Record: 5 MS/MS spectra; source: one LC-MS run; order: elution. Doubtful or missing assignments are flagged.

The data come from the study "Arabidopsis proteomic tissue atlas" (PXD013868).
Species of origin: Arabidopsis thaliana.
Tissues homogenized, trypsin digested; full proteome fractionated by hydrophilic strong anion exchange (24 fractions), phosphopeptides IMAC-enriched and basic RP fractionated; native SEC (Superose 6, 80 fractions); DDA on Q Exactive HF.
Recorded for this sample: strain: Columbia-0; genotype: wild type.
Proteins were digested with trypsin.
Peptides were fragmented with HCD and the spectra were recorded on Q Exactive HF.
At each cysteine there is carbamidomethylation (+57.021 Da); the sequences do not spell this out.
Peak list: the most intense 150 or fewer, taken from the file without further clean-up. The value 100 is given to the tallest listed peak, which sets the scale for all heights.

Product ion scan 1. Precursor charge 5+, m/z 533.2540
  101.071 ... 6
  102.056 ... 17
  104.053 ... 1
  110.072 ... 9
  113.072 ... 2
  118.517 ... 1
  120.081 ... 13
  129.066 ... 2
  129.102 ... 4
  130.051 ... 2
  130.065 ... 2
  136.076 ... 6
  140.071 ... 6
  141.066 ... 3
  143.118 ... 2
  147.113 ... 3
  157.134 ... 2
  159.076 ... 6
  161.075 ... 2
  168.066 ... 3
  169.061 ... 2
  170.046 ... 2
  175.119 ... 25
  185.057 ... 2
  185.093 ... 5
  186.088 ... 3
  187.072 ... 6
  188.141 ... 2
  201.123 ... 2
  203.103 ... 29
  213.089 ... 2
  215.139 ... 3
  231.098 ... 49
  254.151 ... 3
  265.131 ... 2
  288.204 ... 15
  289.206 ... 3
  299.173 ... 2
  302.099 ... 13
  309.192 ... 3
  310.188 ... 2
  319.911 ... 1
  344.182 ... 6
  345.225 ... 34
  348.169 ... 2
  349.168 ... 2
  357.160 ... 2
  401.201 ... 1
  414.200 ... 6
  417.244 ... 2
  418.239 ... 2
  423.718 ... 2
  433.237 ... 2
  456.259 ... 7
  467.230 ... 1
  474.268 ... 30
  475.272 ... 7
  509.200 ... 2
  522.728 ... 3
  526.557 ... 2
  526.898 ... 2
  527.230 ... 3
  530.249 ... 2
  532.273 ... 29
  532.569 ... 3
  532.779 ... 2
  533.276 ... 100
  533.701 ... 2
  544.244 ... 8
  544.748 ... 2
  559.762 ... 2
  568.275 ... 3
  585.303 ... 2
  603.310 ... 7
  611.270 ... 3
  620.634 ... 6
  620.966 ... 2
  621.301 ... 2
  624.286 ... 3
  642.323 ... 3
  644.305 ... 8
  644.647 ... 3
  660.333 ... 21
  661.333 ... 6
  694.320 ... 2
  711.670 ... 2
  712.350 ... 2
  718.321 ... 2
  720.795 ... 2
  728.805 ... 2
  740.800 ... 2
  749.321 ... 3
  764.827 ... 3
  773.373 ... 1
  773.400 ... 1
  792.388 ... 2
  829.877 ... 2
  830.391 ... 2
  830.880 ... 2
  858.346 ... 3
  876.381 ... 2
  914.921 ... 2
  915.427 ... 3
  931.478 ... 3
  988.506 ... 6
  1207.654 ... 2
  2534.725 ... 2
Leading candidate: no confident match
Precursor neutral mass: 2661.234 Da

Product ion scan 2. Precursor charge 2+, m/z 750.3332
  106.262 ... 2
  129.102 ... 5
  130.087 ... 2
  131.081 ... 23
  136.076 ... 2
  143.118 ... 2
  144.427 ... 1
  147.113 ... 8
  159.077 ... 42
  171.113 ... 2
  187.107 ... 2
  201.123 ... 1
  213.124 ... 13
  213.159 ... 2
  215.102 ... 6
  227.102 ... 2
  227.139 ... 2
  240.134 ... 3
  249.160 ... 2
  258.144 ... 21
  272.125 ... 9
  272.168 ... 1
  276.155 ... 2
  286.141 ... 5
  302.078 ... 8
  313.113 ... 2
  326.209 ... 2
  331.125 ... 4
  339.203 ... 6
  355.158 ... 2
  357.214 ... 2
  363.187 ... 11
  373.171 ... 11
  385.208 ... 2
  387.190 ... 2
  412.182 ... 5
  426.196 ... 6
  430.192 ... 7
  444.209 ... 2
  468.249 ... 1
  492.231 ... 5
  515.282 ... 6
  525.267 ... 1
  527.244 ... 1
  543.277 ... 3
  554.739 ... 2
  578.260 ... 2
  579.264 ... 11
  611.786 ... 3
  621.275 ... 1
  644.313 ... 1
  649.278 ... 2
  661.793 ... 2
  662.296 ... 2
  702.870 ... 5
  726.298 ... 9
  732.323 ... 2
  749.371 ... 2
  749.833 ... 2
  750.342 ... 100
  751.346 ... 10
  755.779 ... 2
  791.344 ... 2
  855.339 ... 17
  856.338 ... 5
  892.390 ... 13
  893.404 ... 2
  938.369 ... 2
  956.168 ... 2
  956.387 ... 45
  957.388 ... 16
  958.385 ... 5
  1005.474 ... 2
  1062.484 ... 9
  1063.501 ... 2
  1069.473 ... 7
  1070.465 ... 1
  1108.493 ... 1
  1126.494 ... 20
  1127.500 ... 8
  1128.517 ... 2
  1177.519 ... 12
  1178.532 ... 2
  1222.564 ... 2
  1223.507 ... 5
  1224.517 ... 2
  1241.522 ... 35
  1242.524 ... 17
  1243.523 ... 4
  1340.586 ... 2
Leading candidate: no peptide assigned
Precursor neutral mass: 1498.652 Da

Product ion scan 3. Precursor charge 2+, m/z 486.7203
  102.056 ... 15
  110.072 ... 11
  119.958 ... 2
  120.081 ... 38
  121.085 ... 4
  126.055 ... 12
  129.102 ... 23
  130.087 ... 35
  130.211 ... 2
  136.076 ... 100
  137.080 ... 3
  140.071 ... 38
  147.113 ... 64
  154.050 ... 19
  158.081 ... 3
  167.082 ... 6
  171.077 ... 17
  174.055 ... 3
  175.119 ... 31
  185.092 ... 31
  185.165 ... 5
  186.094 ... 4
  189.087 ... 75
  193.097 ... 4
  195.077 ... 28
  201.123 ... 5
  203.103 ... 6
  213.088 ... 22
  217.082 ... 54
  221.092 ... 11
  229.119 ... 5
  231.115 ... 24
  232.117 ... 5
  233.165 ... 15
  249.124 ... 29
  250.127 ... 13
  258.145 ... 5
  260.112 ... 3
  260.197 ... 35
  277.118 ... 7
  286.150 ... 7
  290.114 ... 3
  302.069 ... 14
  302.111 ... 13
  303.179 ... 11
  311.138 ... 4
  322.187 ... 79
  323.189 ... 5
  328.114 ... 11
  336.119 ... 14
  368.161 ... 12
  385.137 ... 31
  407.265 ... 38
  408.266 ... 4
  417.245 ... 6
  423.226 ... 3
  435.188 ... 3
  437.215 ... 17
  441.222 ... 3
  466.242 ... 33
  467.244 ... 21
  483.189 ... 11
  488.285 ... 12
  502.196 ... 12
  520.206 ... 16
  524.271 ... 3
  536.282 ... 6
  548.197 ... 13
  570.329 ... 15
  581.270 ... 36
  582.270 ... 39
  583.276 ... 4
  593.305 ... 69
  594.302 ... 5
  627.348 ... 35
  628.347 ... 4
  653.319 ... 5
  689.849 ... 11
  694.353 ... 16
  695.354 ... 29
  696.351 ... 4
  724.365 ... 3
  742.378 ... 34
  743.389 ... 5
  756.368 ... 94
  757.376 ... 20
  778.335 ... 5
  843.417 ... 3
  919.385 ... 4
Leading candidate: SEYGVDFR
How sure: good, 85%
Other contenders: other (speculative, 15%)
Mass error: -9.1 ppm; Precursor neutral mass: 971.426 Da; Residues whose order the peaks leave open: S1-E2
Matched peaks: y1 at 175.119, y2 at 322.187, y3 at 437.215, y4 at 536.282, y5 at 593.305, y6 at 756.368, b2 at 217.082, a2 at 189.087, int. YGVD at 435.188, immonium E at 102.056, immonium F at 120.081, immonium Y at 136.076, immonium F iso1 at 121.085, immonium Y iso1 at 137.080, y2 iso1 at 323.189, y6 iso1 at 757.376
Likely co-fragmented peptide: ETDGYFIK, charge 2, m/z 486.74; its peaks: y1 at 147.113, y2 at 260.197, y3 at 407.265, y4 at 570.329, y5 at 627.348, y6 at 742.378

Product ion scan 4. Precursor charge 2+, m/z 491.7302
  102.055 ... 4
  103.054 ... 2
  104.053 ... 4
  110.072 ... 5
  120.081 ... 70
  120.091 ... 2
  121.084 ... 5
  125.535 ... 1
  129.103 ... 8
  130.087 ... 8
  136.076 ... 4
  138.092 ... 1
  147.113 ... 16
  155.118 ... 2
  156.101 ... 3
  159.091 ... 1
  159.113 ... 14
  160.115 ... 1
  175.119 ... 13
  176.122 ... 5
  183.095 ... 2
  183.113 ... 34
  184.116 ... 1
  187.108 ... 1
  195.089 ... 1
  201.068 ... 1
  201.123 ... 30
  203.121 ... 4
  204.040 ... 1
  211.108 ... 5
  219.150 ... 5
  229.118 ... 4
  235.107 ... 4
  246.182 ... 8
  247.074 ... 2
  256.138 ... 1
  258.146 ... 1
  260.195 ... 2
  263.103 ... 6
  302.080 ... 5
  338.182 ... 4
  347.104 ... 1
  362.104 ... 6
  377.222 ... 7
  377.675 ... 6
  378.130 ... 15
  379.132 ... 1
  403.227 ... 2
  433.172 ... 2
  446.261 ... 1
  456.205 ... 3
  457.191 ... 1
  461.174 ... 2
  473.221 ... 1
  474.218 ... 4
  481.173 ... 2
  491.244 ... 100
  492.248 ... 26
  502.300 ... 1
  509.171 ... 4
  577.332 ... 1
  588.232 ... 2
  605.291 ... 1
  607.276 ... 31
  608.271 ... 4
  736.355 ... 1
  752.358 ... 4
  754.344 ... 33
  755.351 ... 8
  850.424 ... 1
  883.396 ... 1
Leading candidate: EVFDDMVK
How sure: fair, 80%
Other contenders: other (speculative, 20%)
Precursor neutral mass: 981.446 Da
Matched peaks: y1 at 147.113, y2 at 246.182, y3 at 377.222, y5 at 607.276, y6 at 754.344, y6++ at 377.675, b2 at 229.118, y1-H2O at 129.103, y1-NH3 at 130.087, b2-H2O at 211.108, b5-H2O at 588.232, a1 at 102.055, a2 at 201.123, int. FD-CO at 235.107, int. DM at 247.074, int. FD at 263.103, int. DDM at 362.104, int. FDD at 378.130, int. FDDM at 509.171, immonium M at 104.053, immonium F at 120.081, immonium F iso1 at 121.084, int. FDD iso1 at 379.132, y6 iso1 at 755.351

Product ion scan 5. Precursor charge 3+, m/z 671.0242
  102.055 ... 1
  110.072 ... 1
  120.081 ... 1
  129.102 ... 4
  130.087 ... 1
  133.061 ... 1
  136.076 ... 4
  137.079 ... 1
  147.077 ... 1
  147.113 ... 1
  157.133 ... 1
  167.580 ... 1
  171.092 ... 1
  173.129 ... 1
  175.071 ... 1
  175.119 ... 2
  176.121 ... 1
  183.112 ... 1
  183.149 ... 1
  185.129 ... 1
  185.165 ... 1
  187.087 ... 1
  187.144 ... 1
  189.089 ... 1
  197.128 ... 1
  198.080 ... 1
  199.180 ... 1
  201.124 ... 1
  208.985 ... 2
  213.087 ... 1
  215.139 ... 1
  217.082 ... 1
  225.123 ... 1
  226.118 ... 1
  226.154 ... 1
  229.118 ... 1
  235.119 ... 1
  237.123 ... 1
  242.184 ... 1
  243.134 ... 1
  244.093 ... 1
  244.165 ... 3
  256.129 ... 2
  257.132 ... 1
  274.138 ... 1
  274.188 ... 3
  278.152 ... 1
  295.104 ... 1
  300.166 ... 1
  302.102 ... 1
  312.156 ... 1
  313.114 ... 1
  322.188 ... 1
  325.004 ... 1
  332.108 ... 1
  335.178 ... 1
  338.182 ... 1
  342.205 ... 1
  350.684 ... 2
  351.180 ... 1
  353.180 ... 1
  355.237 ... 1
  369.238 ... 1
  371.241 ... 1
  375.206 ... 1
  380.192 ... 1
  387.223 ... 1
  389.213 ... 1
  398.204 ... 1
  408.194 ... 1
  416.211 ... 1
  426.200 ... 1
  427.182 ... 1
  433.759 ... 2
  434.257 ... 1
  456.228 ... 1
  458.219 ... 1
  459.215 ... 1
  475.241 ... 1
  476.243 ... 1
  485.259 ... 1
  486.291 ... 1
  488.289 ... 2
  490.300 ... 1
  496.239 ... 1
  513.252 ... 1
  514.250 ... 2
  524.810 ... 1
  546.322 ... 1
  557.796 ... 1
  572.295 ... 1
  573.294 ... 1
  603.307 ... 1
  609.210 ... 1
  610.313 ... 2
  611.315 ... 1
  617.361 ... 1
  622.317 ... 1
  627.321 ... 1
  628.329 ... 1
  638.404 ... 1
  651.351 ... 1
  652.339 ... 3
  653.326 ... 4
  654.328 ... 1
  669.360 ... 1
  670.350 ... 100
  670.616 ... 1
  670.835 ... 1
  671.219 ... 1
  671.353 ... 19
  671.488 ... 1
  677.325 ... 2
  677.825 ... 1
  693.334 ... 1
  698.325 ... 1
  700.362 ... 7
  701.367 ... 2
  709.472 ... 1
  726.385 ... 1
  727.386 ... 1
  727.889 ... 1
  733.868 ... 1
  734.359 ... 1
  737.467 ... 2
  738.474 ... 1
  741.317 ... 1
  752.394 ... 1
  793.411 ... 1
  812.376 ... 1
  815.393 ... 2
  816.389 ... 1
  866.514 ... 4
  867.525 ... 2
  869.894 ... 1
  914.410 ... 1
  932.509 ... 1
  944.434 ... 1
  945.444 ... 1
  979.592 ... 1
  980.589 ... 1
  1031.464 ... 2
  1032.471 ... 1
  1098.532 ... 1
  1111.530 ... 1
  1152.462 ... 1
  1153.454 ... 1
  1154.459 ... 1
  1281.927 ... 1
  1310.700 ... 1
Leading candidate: no confident match
Precursor neutral mass: 2010.051 Da
A peptide near this m/z would explain some peaks: TIRPGLVELSEDPDVDVR, charge 3, m/z 670.69; its peaks: y1 at 175.119, b2 at 215.139, y2 at 274.188, b3 at 371.241, y3 at 389.213, y5 at 603.307, y6 at 700.362, b7 at 737.467, y7 at 815.393, b8 at 866.514, y8 at 944.434, b9 at 979.592, y9 at 1031.464, b12 at 1310.700